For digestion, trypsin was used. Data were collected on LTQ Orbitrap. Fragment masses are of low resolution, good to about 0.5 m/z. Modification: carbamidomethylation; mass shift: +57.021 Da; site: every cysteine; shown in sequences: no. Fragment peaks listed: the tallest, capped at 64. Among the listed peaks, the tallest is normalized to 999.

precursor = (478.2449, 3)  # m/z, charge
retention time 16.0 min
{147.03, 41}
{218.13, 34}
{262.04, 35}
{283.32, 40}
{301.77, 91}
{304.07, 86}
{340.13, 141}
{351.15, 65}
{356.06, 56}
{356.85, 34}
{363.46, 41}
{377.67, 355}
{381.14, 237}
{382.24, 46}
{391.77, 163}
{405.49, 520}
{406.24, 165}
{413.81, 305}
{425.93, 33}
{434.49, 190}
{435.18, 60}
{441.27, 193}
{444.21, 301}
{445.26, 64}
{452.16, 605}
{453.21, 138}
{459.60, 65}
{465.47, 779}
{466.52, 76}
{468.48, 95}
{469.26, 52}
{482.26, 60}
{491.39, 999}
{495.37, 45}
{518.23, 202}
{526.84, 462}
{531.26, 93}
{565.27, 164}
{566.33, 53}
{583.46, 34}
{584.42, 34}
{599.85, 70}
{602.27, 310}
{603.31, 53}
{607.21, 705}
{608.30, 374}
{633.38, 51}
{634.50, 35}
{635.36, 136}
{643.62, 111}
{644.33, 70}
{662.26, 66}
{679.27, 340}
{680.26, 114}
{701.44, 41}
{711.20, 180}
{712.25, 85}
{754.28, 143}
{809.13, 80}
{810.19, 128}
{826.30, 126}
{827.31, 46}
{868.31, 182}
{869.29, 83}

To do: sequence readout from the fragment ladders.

The precursor at m/z 478.2449 with charge 3+ has a neutral mass of 1431.713 Da.

Reading the y ions from the C-terminus, with water plus a proton (19.018) as the start:
y1 147.03: +128.01 = K/Q
y2 218.13: +71.10 = A
y3 381.14: +163.01 = Y
y4 452.16: +71.02 = A
y5 565.27: +113.11 = L/I
y6 679.27: +114.00 = N
y7 826.30: +147.03 = F
Remainder from the last y ion to MH+: 606.42 = a stretch of undetermined residues

The b ions, taken from the N-terminus, build up from a proton (1.007):
b ion 444.21: +443.20 = a stretch of undetermined residues
b ion 607.21: +163.00 = Y
b ion 754.28: +147.07 = F
b ion 868.31: +114.03 = N

Partial sequence: <443.20>YFNLAYA(K/Q). I and L are not distinguished.

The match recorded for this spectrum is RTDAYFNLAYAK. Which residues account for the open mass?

- RTDA: calculated 443.213, observed 443.20
The whole peptide comes to 1431.715 Da, against 1431.713 measured.

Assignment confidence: 99%
Fragment annotation: 147.03 -> y(1) | 218.13 -> y(2) | 304.07 -> b(5)^2+ | 340.13 -> y(6)^2+ | 356.06 -> b(3)-17 | 377.67 -> b(6)^2+ | 381.14 -> y(3) | 382.24 -> y(3) isotope | 413.81 -> y(7)^2+ | 434.49 -> b(7)^2+ | 444.21 -> b(4) | 445.26 -> b(4) isotope | 452.16 -> y(4) | 453.21 -> y(4) isotope | 491.39 -> b(8)^2+ | 495.37 -> y(8)^2+ | 518.23 -> b(9)-17^2+ or b(9)-18^2+ | 526.84 -> b(9)^2+ | 531.26 -> y(9)^2+ | 565.27 -> y(5) | 566.33 -> y(5) isotope | 607.21 -> b(5) | 643.62 -> b(11)^2+ | 662.26 -> y(6)-17 | 679.27 -> y(6) | 680.26 -> y(6) isotope | 754.28 -> b(6) | 826.30 -> y(7) | 827.31 -> y(7) isotope | 868.31 -> b(7) | 869.29 -> b(7) isotope